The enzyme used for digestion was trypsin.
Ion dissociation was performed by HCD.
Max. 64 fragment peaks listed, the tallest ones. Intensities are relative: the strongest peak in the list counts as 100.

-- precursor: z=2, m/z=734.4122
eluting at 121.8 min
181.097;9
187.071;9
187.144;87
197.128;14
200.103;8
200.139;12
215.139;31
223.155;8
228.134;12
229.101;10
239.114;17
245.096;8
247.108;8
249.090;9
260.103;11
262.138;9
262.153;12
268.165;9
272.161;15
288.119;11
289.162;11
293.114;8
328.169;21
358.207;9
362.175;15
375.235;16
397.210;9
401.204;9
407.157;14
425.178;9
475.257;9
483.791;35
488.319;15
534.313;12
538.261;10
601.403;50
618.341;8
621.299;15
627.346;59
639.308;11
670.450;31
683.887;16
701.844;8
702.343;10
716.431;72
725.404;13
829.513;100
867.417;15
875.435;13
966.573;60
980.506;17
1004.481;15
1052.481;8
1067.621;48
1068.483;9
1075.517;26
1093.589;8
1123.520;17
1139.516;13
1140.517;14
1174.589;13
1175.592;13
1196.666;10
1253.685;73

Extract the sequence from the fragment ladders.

Precursor neutral mass is 1466.810 Da (m/z 734.4122, charge state 2+).

y series, C-terminal end first, starting from the mass of water plus a proton (19.018):
y2 262.153: +243.135 = a gap, perhaps D + K, or R + S
y3 375.235: +113.082 = L/I
y4 488.319: +113.084 = L/I
y5 601.403: +113.084 = L/I
y6 716.431: +115.028 = D
y7 829.513: +113.082 = L/I
y8 966.573: +137.060 = H
y9 1067.621: +101.048 = T
y10 1196.666: +129.045 = E
y11 1253.685: +57.019 = G
From the final y ion to the full peptide (MH+): 214.13 = a gap, perhaps L/I + T

b series, N-terminal residue first, counted from a proton (1.007):
b2 215.139: +214.132 = a gap, perhaps L/I + T
b3 272.161: +57.022 = G
b4 401.204: +129.043 = E
b6 639.308: +238.104 = a gap, perhaps H + T
b8 867.417: +228.109 = a gap, perhaps D + L/I, or E + V, or M + P
b9 980.506: +113.089 = L/I
b10 1093.589: +113.083 = L/I
The last b ion falls 356.22 short of MH+ minus water, which corresponds to an open gap

That gives (214.132 Da)GETHLDLLL(243.135 Da); these steps do not settle the rest. Read L as L or I.

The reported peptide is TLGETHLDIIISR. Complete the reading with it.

- TL: calculated 214.132, observed 214.132
- SR: calculated 243.133, observed 243.135
The whole peptide comes to 1466.809 Da, against 1466.810 measured.

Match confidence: 0.99
Ion assignments:
* 187.071 = int GE
* 187.144 = a2
* 197.128 = b2-H2O
* 215.139 = b2
* 239.114 = int TH
* 262.153 = y2
* 272.161 = b3
* 288.119 = int GET
* 358.207 = y3-NH3
* 375.235 = y3
* 401.204 = b4
* 425.178 = int GETH
* 483.791 = y8^2+
* 488.319 = y4
* 534.313 = y9^2+
* 601.403 = y5
* 618.341 = y11-H2O^2+
* 621.299 = b6-H2O
* 627.346 = y11^2+
* 639.308 = b6
* 683.887 = y12^2+
* 716.431 = y6
* 725.404 = p-H2O^2+
* 829.513 = y7
* 867.417 = b8
* 966.573 = y8
* 980.506 = b9
* 1067.621 = y9
* 1093.589 = b10
* 1196.666 = y10
* 1253.685 = y11